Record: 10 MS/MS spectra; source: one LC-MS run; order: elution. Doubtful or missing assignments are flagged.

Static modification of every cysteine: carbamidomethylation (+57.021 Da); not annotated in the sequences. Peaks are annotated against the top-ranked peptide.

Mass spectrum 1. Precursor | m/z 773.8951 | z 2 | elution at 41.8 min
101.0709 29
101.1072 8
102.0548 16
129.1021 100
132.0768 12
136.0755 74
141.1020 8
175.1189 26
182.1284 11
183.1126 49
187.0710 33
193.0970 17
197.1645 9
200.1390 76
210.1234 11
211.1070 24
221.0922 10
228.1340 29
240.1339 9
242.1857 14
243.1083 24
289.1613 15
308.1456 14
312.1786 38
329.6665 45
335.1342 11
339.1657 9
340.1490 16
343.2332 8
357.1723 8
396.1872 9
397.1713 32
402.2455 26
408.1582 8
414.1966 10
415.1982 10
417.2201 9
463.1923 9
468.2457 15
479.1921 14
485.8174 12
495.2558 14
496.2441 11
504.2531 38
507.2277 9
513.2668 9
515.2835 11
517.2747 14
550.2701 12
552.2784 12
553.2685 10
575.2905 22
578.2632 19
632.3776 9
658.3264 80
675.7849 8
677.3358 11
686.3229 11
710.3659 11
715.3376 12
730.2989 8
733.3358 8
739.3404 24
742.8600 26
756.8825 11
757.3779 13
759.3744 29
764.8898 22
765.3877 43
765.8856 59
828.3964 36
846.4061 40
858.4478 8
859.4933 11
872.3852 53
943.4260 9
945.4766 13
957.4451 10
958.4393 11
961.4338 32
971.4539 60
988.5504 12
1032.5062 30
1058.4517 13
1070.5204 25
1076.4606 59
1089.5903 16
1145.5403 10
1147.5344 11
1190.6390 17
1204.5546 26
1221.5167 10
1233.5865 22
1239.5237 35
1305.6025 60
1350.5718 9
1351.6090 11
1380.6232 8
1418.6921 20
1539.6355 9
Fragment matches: 175.12 -> y1 +R, 289.16 -> y2 +N, 402.25 -> y3 +L, 517.27 -> y4 +D, 858.45 -> y7 +NNI, 945.48 -> y8 +S, 1032.51 -> y9 +S, 1147.53 -> y10 +D, 1204.55 -> y11 +G, 1305.60 -> y12 +T, 1418.69 -> y13 +L, 242.19 -> b2 +KL, 343.23 -> b3 +T, 515.28 -> b5 +GD, 1145.54 -> b11, 101.11 -> a1, 764.89 -> prec-H2O²⁺, 765.39 -> prec-NH3²⁺, 765.89 -> prec-NH3²⁺ isotope
Best match: KLTGDSSNNIDLNR (confidence 99%)
Formula: C62H107N21O25; Intensity explained: 20%
Apparently also in the isolation window: APM[Oxidation]YVVGETTGDHR, 2+, precursor 774.86. Ions: 312.18 -> y2, 479.19 -> b4, 578.26 -> b5, 677.34 -> b6, 686.32 -> y6, 872.39 -> y8, 971.45 -> y9, 1070.52 -> y10, 1233.59 -> y11, 1380.62 -> y12

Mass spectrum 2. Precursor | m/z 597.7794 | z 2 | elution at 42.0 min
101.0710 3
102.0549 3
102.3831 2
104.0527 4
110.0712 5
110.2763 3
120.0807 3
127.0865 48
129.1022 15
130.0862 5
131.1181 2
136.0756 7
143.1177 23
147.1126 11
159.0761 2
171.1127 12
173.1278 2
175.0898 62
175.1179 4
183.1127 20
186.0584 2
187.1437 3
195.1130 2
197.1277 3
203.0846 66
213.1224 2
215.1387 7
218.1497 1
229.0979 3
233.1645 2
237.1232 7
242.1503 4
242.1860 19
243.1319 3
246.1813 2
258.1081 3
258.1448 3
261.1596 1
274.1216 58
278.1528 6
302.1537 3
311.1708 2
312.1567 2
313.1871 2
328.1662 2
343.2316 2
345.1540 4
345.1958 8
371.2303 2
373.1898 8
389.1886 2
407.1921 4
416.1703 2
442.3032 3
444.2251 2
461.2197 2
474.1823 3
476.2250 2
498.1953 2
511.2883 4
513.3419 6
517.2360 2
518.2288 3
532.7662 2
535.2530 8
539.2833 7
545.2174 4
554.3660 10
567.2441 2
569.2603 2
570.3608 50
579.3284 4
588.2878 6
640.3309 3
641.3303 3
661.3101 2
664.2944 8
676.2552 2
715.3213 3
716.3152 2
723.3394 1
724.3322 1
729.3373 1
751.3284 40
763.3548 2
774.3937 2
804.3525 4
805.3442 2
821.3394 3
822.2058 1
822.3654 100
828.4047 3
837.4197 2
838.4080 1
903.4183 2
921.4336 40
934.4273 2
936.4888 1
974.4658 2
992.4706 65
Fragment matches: 147.11 -> y1 +K, 278.15 -> y2 +M, 407.19 -> y3 +E, 535.25 -> y4 +Q, 664.29 -> y5 +E, 751.33 -> y6 +S, 822.37 -> y7 +A, 921.43 -> y8 +V, 461.22 -> y8²⁺, 992.47 -> y9 +A, 203.08 -> b2 +AM, 274.12 -> b3 +A, 373.19 -> b4 +V, 444.23 -> b5 +A, 129.10 -> y1-H2O, 130.09 -> y1-NH3, 389.19 -> y3-H2O, 518.23 -> y4-NH3, 804.35 -> y7-H2O, 805.34 -> y7-NH3, 903.42 -> y8-H2O, 974.47 -> y9-H2O, 175.09 -> a2, 345.20 -> a4, 143.12 -> int AV-CO, 159.08 -> int AS, 171.11 -> int AV, 242.15 -> int AVA, 258.11 -> int EQ, 258.14 -> int VAS, 302.15 -> int MAV, 474.18 -> int SEQE, 101.07 -> Imm-Q, 102.05 -> Imm-E, 104.05 -> Imm-M
Best match: AMAVASEQEMK (confidence 99%)
Formula: C48H83N13O18S2; Intensity explained: 65%

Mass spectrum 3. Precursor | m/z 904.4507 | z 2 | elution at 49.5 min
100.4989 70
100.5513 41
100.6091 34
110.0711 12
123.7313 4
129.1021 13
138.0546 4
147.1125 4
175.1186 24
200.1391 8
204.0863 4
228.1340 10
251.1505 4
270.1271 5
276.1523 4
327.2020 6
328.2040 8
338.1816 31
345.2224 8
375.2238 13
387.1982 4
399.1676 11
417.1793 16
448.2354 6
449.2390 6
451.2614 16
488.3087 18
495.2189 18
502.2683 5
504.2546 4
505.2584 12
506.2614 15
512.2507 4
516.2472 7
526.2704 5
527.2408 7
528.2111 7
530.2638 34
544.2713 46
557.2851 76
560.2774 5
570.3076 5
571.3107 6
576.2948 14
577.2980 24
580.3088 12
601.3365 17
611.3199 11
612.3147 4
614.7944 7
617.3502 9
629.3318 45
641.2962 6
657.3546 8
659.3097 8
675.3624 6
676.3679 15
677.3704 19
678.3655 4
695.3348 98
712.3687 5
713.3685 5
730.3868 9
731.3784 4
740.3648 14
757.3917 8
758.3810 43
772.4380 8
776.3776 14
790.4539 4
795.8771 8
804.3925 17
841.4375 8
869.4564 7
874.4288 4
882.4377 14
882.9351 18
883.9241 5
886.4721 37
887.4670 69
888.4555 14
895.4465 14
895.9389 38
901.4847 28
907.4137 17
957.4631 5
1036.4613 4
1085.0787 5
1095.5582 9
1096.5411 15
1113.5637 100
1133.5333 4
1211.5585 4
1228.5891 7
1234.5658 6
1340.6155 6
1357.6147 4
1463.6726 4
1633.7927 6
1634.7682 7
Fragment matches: 175.12 -> y1 +R, 345.22 -> y3 +AV, 772.44 -> y7, 901.48 -> y8 +E, 1113.56 -> y10 +PD, 557.29 -> y10²⁺, 1228.59 -> y11 +D, 614.79 -> y11²⁺, 804.39 -> y14²⁺ +HIE, 338.18 -> b3 +TVH, 451.26 -> b4 +I, 580.31 -> b5 +E, 695.33 -> b6 +D, 907.41 -> b8 +PD, 1036.46 -> b9 +E, 1463.67 -> b13, 1633.79 -> b15 +AV, 1095.56 -> y10-H2O, 1096.54 -> y10-NH3, 1211.56 -> y11-NH3, 1340.62 -> y12-NH3, 795.88 -> y14-NH3²⁺, 659.31 -> b12-NH3²⁺, 895.45 -> prec-H2O²⁺, 895.94 -> prec-NH3²⁺, 495.22 -> int HIED, 110.07 -> Imm-H
Best match: TVHIEDPDEAAREAVR (confidence 99%)
Formula: C75H122N24O28; Intensity explained: 38%

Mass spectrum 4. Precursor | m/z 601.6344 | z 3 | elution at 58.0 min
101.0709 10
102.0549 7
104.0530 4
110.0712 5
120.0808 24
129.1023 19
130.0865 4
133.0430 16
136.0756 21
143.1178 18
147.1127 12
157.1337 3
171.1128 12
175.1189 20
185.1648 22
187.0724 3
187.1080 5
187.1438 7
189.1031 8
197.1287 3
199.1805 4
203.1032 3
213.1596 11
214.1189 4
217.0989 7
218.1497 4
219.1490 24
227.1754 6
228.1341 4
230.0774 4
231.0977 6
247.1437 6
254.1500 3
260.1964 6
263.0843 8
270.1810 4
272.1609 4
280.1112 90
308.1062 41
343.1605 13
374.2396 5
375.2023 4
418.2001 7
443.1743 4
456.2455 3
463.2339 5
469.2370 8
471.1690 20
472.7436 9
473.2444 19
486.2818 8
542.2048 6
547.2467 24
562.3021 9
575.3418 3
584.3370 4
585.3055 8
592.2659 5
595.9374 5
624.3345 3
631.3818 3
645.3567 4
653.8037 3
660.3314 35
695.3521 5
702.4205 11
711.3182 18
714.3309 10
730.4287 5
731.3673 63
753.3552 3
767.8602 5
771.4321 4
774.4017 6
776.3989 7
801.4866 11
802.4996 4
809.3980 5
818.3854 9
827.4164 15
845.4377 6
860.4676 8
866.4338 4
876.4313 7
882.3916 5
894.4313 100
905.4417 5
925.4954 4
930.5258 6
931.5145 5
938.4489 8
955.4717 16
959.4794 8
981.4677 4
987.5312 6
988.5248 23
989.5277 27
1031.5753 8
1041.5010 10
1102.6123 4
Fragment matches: 147.11 -> y1 +K, 218.15 -> y2 +A, 463.23 -> y4 +NM, 562.30 -> y5 +V, 776.40 -> y7 +DV, 905.44 -> y8 +E, 695.35 -> y12²⁺, 866.43 -> y15²⁺ +NDI, 129.10 -> y1-H2O, 130.09 -> y1-NH3, 624.33 -> b6-NH3, 101.07 -> Imm-Q, 102.05 -> Imm-E, 104.05 -> Imm-M
Best match: ANDIKVEQEDVVNMAK (confidence 90%)
Formula: C75H127N21O28S; Intensity explained: 9%
Apparently also in the isolation window: CFYALEQDR, 2+, precursor 601.27. Ions: 175.12 -> y1, 308.11 -> b2, 471.17 -> b3, 542.20 -> b4, 547.25 -> y4, 660.33 -> y5, 731.37 -> y6, 894.43 -> y7, 1041.50 -> y8

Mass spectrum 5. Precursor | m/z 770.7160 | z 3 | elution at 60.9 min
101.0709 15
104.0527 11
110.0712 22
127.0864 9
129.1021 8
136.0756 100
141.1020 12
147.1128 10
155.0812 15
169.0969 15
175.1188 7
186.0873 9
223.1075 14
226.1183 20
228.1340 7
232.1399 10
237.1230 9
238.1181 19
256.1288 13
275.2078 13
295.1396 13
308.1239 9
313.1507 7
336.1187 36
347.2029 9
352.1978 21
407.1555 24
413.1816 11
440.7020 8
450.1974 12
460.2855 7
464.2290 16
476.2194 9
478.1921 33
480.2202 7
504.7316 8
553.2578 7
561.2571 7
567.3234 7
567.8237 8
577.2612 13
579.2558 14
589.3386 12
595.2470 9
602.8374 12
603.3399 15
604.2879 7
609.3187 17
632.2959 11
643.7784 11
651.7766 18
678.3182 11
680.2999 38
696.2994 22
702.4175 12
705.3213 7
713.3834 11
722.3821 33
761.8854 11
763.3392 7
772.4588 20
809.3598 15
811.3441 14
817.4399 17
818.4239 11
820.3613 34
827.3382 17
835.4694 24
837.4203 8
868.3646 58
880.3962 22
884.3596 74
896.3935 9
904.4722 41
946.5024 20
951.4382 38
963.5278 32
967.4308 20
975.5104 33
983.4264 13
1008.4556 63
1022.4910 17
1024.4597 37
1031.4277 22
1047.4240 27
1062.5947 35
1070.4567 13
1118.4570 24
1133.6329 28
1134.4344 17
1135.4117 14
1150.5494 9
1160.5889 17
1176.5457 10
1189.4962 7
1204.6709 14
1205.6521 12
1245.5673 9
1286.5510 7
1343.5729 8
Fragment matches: 175.12 -> y1 +R, 347.20 -> y3 +TA, 460.29 -> y4 +I, 702.42 -> y6 +IE, 817.44 -> y7 +D, 904.47 -> y8 +S, 975.51 -> y9 +A, 1160.59 -> y11 +GQ, 609.32 -> b5, 1022.49 -> b10, 1150.55 -> b11 +Q, 604.29 -> b12²⁺ +G, 101.07 -> Imm-Q, 104.05 -> Imm-M, 110.07 -> Imm-H
Best match: VMIHQPMGGAQGQASDIEITAR (confidence 99%)
Formula: C96H160N30O32S2; Intensity explained: 13%
Apparently also in the isolation window: TLHPDNMAAGPASYGM[Oxidation]TDTMGR, 3+, precursor 770.67. Ions: 232.14 -> y2, 352.20 -> b3, 464.23 -> y4, 579.26 -> y5, 678.32 -> b6, 680.30 -> y6, 809.36 -> b7, 827.34 -> y7, 880.40 -> b8, 884.36 -> y8, 951.44 -> b9, 1008.46 -> b10, 1047.42 -> y9, 1176.55 -> b12

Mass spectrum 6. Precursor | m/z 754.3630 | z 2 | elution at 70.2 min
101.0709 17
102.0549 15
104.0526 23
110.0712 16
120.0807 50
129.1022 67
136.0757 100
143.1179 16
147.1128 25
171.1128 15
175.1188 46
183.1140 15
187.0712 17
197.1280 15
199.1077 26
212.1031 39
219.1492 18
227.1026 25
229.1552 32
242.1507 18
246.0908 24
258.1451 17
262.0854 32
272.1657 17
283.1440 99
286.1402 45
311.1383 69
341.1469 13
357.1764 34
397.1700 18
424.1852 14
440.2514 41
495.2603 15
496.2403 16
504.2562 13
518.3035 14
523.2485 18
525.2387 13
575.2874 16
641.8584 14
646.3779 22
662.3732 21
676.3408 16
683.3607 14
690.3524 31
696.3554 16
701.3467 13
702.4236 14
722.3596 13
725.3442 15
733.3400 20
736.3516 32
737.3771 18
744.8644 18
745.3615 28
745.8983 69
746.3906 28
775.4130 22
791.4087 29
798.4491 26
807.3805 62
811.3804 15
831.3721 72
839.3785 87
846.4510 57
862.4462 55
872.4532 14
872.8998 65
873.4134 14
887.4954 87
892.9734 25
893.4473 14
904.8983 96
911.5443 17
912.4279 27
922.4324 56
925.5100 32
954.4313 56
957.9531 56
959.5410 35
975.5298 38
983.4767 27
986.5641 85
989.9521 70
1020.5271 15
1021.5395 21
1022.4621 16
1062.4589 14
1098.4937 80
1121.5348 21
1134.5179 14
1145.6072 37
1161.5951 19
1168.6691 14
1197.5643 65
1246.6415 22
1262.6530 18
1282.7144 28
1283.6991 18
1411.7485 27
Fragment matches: 175.12 -> y1 +R, 791.41 -> y7, 862.45 -> y8 +A, 975.53 -> y9 +I, 1161.60 -> y11 +GE, 1262.65 -> y12 +T, 246.09 -> b2 +MN, 798.45 -> y8-CH4SO, 745.36 -> prec-H2O²⁺, 102.05 -> Imm-E, 104.05 -> Imm-M
Best match: MNTGEIAEGAM[Oxidation]VLR (confidence 55%) or M[Oxidation]NTGEIAEGAMVLR (confidence 35%)

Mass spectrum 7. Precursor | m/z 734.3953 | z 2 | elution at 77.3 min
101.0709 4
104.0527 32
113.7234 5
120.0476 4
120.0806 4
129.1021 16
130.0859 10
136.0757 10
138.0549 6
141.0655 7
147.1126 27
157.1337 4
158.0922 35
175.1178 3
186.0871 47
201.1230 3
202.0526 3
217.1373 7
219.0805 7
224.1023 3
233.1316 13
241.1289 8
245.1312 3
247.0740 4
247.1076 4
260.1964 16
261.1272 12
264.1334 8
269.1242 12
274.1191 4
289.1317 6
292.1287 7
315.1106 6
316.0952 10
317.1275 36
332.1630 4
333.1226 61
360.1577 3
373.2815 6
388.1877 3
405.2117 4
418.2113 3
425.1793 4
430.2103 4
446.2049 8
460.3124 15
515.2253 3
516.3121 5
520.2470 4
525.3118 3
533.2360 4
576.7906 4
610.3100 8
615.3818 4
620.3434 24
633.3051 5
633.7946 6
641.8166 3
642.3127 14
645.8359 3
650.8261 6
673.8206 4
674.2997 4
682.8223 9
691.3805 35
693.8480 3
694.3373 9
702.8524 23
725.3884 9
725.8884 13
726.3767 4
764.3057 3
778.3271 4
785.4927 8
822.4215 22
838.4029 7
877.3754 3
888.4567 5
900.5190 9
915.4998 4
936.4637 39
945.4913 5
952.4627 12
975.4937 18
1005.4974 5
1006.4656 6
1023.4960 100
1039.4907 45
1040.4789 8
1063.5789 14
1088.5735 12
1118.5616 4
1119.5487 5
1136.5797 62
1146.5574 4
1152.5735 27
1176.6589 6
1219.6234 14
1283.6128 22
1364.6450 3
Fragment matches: 147.11 -> y1 +K, 260.20 -> y2 +I, 516.31 -> y5 +AGQ, 615.38 -> y6 +V, 785.49 -> y8 +GL, 900.52 -> y9 +D, 1063.58 -> y10 +Y, 1176.66 -> y11 +I, 292.13 -> b2 +QY, 405.21 -> b3 +I, 952.46 -> b8, 129.10 -> y1-H2O, 130.09 -> y1-NH3, 274.12 -> b2-H2O, 388.19 -> b3-NH3, 1005.50 -> b9-H2O, 101.07 -> a1, 264.13 -> a2, 725.39 -> prec-H2O²⁺, 725.89 -> prec-NH3²⁺, 136.08 -> Imm-Y
Best match: QYIYDGLVAGQIK (confidence 99%)
Formula: C68H106N16O20; Intensity explained: 16%
Apparently also in the isolation window: NAM[Oxidation]LSNMACSLIK, 2+, precursor 734.85. Ions: 186.09 -> b2, 333.12 -> b3, 373.28 -> y3, 446.20 -> b4, 460.31 -> y4, 533.24 -> b5, 620.34 -> y5, 691.38 -> y6, 822.42 -> y7, 936.46 -> y8, 1023.50 -> y9, 1136.58 -> y10, 1283.61 -> y11

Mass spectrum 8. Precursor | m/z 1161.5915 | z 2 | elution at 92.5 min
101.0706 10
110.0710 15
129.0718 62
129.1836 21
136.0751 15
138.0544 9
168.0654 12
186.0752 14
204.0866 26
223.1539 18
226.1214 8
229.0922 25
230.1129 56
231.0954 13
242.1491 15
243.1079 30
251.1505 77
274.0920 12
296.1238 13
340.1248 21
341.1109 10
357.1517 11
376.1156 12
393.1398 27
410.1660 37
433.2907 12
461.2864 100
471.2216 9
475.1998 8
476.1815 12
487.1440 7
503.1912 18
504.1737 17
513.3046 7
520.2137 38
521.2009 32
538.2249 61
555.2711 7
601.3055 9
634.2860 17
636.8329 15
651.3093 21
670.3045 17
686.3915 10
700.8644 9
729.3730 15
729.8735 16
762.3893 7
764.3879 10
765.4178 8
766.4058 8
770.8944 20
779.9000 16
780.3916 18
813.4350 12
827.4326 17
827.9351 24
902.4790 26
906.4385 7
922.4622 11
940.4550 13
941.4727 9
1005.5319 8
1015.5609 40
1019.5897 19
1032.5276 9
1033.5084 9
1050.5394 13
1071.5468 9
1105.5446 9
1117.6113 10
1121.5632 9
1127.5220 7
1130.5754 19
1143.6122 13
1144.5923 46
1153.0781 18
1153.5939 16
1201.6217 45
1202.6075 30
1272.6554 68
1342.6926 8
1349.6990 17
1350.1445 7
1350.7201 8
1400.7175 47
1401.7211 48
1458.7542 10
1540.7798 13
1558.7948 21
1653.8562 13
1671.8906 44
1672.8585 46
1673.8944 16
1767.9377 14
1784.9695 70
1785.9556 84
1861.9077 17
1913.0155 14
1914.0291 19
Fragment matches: 296.12 -> y2 +NY, 410.17 -> y3 +N, 538.22 -> y4 +Q, 651.31 -> y5 +I, 764.39 -> y6 +L, 922.46 -> y8 +GT, 1050.54 -> y9 +Q, 1121.56 -> y10 +A, 1861.91 -> y17, 251.15 -> b2 +HL, 461.29 -> b4 +PI, 686.39 -> b6 +PQ, 902.48 -> b8 +SE, 1015.56 -> b9 +I, 1130.58 -> b10 +D, 1201.62 -> b11 +A, 601.31 -> b11²⁺, 1272.66 -> b12 +A, 636.83 -> b12²⁺, 1400.72 -> b13 +Q, 700.86 -> b13²⁺, 729.37 -> b14²⁺ +G, 1558.79 -> b15 +T, 779.90 -> b15²⁺, 1671.89 -> b16 +L, 1784.97 -> b17 +I, 1913.02 -> b18 +Q, 393.14 -> y3-NH3, 520.21 -> y4-H2O, 521.20 -> y4-NH3, 634.29 -> y5-NH3, 1032.53 -> y9-H2O, 1033.51 -> y9-NH3, 1540.78 -> b15-H2O, 770.89 -> b15-H2O²⁺, 1653.86 -> b16-H2O, 827.43 -> b16-H2O²⁺, 827.94 -> b16-NH3²⁺, 1767.94 -> b17-NH3, 1005.53 -> b19-NH3²⁺, 223.15 -> a2, 433.29 -> a4, 1153.08 -> prec-NH3²⁺, 229.09 -> int NN, 242.15 -> int IQ, 243.11 -> int QN, 357.15 -> int QNN, 670.30 -> int PQSEID, 101.07 -> Imm-Q, 110.07 -> Imm-H, 136.08 -> Imm-Y, 729.87 -> b14²⁺ isotope, 1401.72 -> b13 isotope, 1914.03 -> b18 isotope
Best match: HLPIPQSEIDAAQGTLIQNNY (confidence 99%)
Formula: C102H160N28O34; Intensity explained: 63%

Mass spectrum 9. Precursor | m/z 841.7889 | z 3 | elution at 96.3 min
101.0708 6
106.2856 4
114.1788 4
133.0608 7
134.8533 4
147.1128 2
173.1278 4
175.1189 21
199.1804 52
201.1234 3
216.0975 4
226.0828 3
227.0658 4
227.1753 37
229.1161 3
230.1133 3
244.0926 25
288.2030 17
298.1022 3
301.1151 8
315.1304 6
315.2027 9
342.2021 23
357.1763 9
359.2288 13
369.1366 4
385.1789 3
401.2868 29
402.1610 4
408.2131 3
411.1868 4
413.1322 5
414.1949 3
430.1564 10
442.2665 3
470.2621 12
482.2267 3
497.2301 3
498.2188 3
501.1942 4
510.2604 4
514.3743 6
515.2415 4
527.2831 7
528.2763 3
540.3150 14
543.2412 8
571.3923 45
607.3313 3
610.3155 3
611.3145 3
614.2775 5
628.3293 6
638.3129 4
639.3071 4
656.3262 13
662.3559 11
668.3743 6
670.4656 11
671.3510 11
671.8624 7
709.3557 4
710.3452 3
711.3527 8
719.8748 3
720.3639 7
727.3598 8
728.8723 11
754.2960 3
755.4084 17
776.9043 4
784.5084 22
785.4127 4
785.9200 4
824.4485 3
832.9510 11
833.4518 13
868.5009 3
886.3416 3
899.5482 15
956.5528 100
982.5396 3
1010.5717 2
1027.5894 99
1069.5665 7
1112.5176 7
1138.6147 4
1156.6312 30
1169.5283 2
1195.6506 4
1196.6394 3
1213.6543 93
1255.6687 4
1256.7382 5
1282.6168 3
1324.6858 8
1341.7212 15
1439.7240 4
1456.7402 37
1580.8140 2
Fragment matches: 147.11 -> y1 +K, 315.20 -> y3 +PA, 540.32 -> y6 +PGA, 668.37 -> y8 +GA, 755.41 -> y9 +S, 868.50 -> y10 +I, 982.54 -> y11 +N, 1069.57 -> y12 +S, 1255.67 -> y14 +SV, 201.12 -> b2 +SI, 515.24 -> b5 +DQA, 628.33 -> b6 +L, 497.23 -> b5-H2O, 498.22 -> b5-NH3, 610.32 -> b6-H2O, 173.13 -> a2, 101.07 -> Imm-Q
Best match: SIDQALTGQIAGLSVSNISGAPGAPAK (confidence 90%)
Formula: C108H183N31O38; Intensity explained: 9%
Apparently also in the isolation window: LLDQGEAGDNVGLLLR, 2+, precursor 841.96. Ions: 175.12 -> y1, 227.18 -> b2, 288.20 -> y2, 342.20 -> b3, 401.29 -> y3, 470.26 -> b4, 514.37 -> y4, 527.28 -> b5, 571.39 -> y5, 656.33 -> b6, 670.47 -> y6, 727.36 -> b7, 784.51 -> y7, 956.55 -> y9, 1027.59 -> y10, 1112.52 -> b11, 1156.63 -> y11, 1213.65 -> y12, 1341.72 -> y13, 1456.74 -> y14

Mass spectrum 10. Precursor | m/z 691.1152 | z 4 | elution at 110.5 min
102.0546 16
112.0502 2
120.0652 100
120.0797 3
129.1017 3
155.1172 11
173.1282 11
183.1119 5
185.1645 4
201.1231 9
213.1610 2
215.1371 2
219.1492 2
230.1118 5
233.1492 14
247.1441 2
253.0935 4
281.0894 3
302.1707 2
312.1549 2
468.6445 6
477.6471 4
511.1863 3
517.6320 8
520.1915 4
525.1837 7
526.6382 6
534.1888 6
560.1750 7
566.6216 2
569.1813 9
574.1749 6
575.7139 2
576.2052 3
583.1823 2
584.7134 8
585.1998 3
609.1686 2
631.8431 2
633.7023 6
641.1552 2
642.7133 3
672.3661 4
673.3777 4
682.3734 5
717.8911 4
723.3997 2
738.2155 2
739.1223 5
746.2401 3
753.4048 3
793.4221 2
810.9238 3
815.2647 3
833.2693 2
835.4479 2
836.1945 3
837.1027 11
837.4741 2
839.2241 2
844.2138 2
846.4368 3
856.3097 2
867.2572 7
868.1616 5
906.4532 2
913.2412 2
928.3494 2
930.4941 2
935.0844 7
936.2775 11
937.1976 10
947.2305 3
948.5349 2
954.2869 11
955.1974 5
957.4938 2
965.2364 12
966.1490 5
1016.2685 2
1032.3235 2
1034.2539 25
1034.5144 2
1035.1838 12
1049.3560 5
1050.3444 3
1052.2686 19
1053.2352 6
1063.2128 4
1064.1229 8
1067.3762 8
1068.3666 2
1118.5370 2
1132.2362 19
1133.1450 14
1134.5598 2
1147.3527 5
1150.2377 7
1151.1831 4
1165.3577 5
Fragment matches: 835.45 -> y7, 948.53 -> y8 +I, 631.84 -> y12²⁺, 682.37 -> y13²⁺ +T, 717.89 -> y14²⁺ +A, 753.40 -> y15²⁺ +A, 810.92 -> y16²⁺ +D, 846.44 -> y17²⁺ +A, 957.49 -> b10, 673.38 -> y13-H2O²⁺, 723.40 -> b8-H2O, 102.05 -> Imm-E, 120.08 -> Imm-F
Best match: IGEGVIATSELADAATATAAIAADKFQR (confidence 90%)
Formula: C119H197N33O42; Intensity explained: 8%

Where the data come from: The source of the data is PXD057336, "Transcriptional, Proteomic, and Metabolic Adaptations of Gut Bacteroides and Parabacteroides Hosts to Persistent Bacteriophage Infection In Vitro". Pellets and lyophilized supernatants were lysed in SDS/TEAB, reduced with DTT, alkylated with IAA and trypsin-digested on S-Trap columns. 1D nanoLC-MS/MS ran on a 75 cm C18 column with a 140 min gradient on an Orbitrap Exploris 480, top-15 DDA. Protein digestion was performed with trypsin. Recorded with HCD fragmentation (instrument: Orbitrap Exploris 480).